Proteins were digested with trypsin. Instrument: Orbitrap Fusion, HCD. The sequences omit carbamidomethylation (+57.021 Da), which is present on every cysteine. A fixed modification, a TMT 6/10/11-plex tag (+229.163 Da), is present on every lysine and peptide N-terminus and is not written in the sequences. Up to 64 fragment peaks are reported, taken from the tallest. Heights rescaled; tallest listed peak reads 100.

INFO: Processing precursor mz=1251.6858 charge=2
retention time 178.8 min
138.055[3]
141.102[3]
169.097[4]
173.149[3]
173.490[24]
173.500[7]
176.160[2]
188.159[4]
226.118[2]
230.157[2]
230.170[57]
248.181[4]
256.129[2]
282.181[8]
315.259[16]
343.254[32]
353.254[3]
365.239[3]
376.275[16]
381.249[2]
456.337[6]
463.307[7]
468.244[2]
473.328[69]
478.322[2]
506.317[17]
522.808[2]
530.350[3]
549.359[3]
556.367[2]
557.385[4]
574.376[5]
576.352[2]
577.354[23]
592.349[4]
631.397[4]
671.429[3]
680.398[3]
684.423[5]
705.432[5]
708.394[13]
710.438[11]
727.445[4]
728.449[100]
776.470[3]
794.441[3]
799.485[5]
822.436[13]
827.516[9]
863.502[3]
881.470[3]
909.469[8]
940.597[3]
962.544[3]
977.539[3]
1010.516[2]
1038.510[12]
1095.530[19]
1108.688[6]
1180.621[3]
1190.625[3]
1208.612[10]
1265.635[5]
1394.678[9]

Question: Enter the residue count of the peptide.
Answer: It contains 20 residues.

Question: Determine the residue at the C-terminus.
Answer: K, that is, lysine.

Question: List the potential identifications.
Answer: IYAMNSEGIGEPALVPGTPK
Match probability: 0.99

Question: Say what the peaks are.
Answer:
- 141.10: int. PA-CO
- 169.10: int. PA
- 230.17: whole tag
- 256.13: int. PGT
- 282.18: int. PAL
- 315.26: a1
- 343.25: b1
- 376.28: y1
- 381.25: int. PALV
- 473.33: y2
- 478.32: a2
- 506.32: b2
- 549.36: a3
- 556.37: y3-H2O
- 574.38: y3
- 577.35: b3
- 631.40: y4
- 680.40: a4
- 708.39: b4
- 710.44: y5-H2O
- 728.45: y5
- 794.44: a5
- 822.44: b5
- 827.52: y6
- 881.47: a6
- 909.47: b6
- 940.60: y7
- 1010.52: a7
- 1038.51: b7
- 1095.53: b8
- 1108.69: y9
- 1180.62: a9
- 1208.61: b9
- 1265.64: b10
- 1394.68: b11